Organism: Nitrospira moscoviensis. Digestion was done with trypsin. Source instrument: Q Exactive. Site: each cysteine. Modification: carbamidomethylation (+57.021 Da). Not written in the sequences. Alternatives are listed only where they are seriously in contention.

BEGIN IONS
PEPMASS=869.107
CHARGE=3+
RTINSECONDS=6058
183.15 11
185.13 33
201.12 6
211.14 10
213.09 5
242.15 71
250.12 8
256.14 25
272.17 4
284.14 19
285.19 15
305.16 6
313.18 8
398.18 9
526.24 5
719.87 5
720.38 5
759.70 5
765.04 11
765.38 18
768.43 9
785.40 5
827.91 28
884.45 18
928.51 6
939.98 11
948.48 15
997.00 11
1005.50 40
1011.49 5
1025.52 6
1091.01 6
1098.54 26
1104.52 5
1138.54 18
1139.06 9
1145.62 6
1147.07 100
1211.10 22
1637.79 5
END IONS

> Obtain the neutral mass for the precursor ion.
Taking the proton mass 1.00728 off the m/z and then multiplying by 3 gives 2604.299 Da.

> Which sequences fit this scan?
ALGAPWNQLSEQERQEFVSLFR
Confidence: 0.99

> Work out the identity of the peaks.
768.43 (y6), 719.87 (y11^2), 827.91 (y13^2), 884.45 (y14^2), 948.48 (y15^2), 1005.50 (y16^2), 1098.54 (y17^2), 1147.07 (y18^2), 1211.10 (y20^2), 185.13 (b2), 242.15 (b3), 313.18 (b4), 305.16 (y2-17), 1637.79 (y13-17), 1138.54 (y18-17^2), 285.19 (a4), 201.12 (int LS), 256.14 (int PW-28), 284.14 (int PW), 398.18 (int PWN), 526.24 (int PWNQ), 720.38 (y11^2 13C)

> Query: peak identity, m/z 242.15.
Peak m/z 242.15 -> b3: the first 3 residues (ALG), charge 1+.

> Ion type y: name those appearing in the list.
y6, y11, y13, y14, y15, y16, y17, y18 and y20.